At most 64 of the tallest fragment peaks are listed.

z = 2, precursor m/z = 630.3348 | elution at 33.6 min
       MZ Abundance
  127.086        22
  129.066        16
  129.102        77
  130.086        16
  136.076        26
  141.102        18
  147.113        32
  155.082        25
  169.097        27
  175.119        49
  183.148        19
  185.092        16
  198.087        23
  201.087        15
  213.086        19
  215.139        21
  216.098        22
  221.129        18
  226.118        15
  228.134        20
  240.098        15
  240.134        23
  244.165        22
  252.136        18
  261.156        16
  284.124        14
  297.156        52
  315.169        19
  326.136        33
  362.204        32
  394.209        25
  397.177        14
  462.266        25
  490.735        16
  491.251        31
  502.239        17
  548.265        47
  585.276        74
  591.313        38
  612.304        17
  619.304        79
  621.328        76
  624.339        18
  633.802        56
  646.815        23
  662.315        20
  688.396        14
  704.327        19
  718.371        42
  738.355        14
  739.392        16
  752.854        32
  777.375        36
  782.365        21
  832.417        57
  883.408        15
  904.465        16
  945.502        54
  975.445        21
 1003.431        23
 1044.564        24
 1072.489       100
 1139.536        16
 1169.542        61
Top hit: QSVLNVAGETGGK
Confidence in the match: near certain, 99%
Chemical formula: C52H90N16O20; Calculated monoisotopic mass: 1258.6517 Da; Protein: Sodium-dependent neutral amino acid transporter SLC6A17 (Slc6a17, Q8BJI1); Species: Mus musculus; Neutral mass: 1258.655 Da; Order not shown by the fragments: Q1-S2
Fragment matches:
- y1-H2O, 129.102
- y1-NH3, 130.086
- y1, 147.113
- b2-H2O, 198.087
- b2, 216.098
- internal VAG, 228.134
- y3, 261.156
- b3-H2O, 297.156
- b3, 315.169
- y4, 362.204
- y5, 491.251
- y6, 548.265
- y7, 619.304
- prec-H2O++, 621.328
- b6-NH3, 624.339
- y8, 718.371
- y9, 832.417
- y10, 945.502
- y11, 1044.564

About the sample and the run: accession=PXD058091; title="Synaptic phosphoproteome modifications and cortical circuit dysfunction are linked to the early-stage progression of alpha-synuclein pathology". Organism: Mus musculus. Digestion of the proteins employed trypsin. Acquired on Orbitrap Fusion Lumos with HCD.